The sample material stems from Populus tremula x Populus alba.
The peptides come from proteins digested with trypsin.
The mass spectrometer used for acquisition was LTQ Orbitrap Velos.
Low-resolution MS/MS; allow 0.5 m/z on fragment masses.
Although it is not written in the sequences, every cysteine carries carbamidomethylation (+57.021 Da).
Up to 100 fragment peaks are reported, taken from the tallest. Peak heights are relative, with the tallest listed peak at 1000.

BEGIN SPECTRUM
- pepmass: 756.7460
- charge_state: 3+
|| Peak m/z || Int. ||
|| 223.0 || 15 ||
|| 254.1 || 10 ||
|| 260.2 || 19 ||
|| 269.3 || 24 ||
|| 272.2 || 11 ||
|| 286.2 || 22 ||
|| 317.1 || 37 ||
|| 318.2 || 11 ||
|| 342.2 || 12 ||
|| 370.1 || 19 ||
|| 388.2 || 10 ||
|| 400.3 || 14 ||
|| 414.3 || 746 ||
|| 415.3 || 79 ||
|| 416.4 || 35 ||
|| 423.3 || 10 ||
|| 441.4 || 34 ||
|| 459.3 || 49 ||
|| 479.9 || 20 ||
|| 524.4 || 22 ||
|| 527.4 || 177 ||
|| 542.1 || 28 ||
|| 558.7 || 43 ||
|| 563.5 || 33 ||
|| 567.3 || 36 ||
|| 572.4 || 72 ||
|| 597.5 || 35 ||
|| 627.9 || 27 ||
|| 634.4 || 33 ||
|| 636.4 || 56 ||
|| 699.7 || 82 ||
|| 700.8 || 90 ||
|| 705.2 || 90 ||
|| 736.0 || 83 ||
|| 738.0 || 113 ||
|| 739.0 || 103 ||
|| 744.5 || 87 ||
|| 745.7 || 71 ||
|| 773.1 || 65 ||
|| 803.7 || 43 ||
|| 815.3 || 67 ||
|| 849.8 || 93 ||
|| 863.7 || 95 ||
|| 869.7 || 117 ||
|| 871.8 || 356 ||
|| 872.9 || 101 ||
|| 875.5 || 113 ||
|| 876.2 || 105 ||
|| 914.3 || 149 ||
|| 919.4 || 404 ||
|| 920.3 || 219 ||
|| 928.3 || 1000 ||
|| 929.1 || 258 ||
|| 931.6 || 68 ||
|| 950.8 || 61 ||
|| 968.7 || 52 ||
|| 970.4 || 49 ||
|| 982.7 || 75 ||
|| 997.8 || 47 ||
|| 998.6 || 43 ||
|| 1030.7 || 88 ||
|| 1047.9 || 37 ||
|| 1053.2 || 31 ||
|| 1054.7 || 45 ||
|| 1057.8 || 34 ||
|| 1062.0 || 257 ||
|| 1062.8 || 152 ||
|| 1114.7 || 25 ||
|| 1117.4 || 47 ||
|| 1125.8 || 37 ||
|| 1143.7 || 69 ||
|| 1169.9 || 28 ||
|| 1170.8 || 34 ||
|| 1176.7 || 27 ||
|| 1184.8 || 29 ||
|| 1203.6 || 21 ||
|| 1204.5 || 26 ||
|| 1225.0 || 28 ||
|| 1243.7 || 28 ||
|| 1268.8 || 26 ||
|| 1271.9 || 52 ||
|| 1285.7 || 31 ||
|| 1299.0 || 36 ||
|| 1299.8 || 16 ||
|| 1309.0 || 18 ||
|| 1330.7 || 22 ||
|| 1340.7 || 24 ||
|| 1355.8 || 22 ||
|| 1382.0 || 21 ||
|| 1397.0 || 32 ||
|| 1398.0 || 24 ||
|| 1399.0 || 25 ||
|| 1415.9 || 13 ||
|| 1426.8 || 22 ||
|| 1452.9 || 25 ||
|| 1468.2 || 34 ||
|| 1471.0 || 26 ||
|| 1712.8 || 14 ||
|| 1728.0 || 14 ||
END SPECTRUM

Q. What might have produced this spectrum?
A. ASDGKPFVEVLQENNIIPGIK (confidence 99%)

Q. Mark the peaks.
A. 260.2 (y2); 317.1 (y3); 414.3 (y4); 415.3 (y4 isotope); 441.4 (b5-H2O); 459.3 (b5); 527.4 (y5); 572.4 (b11++); 636.4 (b12++); 700.8 (b13++); 815.3 (b15++); 871.8 (b16++); 914.3 (b9-NH3); 919.4 (b17-H2O++); 928.3 (b17++); 931.6 (b9); 997.8 (y9); 1030.7 (b10); 1062.0 (b20++); 1125.8 (y10); 1143.7 (b11); 1271.9 (b12)

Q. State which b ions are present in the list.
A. b5, b9, b10, b11, b12, b13, b15, b16, b17 and b20.

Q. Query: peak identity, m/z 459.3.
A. The signal at m/z 459.3 corresponds to b5, namely the first 5 residues (ASDGK), charge 1+.

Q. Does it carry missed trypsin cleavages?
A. It has none.